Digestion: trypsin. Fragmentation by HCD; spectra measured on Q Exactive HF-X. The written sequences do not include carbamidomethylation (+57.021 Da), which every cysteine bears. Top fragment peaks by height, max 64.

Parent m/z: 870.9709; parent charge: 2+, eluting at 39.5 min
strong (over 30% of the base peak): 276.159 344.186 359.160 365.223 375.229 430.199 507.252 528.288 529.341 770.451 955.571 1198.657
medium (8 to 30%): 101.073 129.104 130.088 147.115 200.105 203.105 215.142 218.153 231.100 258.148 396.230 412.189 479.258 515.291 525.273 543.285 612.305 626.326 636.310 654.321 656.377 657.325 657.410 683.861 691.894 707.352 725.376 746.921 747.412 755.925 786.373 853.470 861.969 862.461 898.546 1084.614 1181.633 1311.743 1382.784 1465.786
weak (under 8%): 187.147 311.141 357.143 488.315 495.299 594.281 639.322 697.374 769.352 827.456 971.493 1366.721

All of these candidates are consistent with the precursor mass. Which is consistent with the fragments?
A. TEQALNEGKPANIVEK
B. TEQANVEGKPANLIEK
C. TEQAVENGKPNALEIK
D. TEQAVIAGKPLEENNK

A
The counts of b and y ions that match are 24 for A, 11 for B, 9 for C and 11 for D.

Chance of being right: 0.99
Peak labels:
y1: 147.115
y2: 276.159
y3: 375.229
y4: 488.315
y7: 770.451
y8: 898.546
y9: 955.571
y10: 1084.614
y11: 1198.657
y12: 1311.743
y12++: 656.377
y13: 1382.784
y13++: 691.894
y14++: 755.925
b2: 231.100
b3: 359.160
b4: 430.199
b5: 543.285
b6: 657.325
b7: 786.373
b9: 971.493
b13: 1366.721
b13++: 683.861
b14: 1465.786
y1-H2O: 129.104
y1-NH3: 130.088
y2-H2O: 258.148
y11-NH3: 1181.633
y14-H2O++: 746.921
y14-NH3++: 747.412
b4-H2O: 412.189
b5-H2O: 525.273
b6-H2O: 639.322
b7-NH3: 769.352
a2: 203.105
a5: 515.291
precursor-H2O++: 861.969
precursor-NH3++: 862.461
internal QA: 200.105
internal PANI: 396.230
internal PANIV: 495.299
imm(Q): 101.073